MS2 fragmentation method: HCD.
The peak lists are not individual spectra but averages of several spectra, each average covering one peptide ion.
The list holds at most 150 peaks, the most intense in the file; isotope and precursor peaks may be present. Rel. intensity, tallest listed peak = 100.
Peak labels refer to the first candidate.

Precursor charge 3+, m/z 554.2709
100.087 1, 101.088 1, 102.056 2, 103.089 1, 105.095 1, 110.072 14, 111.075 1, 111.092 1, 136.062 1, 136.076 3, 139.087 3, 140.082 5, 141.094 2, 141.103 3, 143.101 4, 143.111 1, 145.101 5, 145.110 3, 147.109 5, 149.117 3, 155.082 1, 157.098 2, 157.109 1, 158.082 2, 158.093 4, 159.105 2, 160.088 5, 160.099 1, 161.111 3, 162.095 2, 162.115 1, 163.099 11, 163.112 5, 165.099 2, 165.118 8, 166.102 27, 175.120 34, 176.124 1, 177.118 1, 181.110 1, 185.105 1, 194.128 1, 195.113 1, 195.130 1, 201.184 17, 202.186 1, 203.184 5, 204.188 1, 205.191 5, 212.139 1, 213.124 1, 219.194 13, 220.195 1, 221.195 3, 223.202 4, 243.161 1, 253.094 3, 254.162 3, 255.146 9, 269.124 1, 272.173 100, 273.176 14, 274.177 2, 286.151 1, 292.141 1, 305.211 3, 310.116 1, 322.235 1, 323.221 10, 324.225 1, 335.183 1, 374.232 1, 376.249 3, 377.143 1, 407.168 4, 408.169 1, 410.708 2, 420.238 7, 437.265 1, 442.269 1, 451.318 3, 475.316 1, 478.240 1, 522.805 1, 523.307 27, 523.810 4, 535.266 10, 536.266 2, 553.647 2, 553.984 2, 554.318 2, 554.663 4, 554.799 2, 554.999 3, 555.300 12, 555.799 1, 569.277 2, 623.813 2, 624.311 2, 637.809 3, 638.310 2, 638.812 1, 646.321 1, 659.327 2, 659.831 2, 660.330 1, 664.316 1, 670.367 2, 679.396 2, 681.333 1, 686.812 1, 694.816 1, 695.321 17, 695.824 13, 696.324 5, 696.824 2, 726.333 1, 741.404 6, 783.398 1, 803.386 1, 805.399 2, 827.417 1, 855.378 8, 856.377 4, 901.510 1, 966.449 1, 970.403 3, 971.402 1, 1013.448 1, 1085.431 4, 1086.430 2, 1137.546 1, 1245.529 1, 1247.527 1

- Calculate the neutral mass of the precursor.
  Multiplying (m/z − 1.00728) by 3 gives a neutral mass of 1659.791 Da.

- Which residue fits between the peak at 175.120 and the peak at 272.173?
  Subtraction gives 97.053, which matches the residue mass of proline (P) (97.053).

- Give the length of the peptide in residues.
  11 amino acid residues.

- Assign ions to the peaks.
  y1 +R 175.120
y2 +P 272.173
b1 +(itraq8)-D 420.238
b2 +D 535.266
b3 +E 664.316
b4^2+ +R 410.708
b7 +YPG 1137.546
b7^2+ 569.277
b8^2+ +H 637.809
b9^2+ +D 695.321
y1-H2O 157.109
y1-NH3 158.093
y2-H2O 254.162
y2-NH3 255.146
b4-NH3 803.386
b5-NH3 966.449
b9-NH3^2+ 686.812
int PG 155.082
int HD 253.094
int ER 286.151
int PGH 292.141
int GHD 310.116
int PGHD 407.168
imm. E 102.056
imm. H 110.072
imm. Y 136.076
intact tag 305.211
imm. H isotope 111.075
y1 isotope 176.124
y2 isotope 273.176
y2 2nd isotope 274.177
int PGHD isotope 408.169
b2 isotope 536.266
b8^2+ isotope 638.310
b8^2+ 2nd isotope 638.812
b9^2+ isotope 695.824
b9^2+ 2nd isotope 696.324
b9^2+ 3rd isotope 696.824

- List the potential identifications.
  (itraq8)-DDERYPGHDPR
Assignment confidence: 0.99

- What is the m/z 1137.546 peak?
  The ion observed at m/z 1137.546 is b7. It represents the first 7 residues (DDERYPG), charge 1+.

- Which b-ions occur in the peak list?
  b1, b2, b3, b4, b7, b8 and b9.

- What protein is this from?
  2,3-bisphosphoglycerate-dependent phosphoglycerate mutase (gpmA, P62707), residues 129 to 139.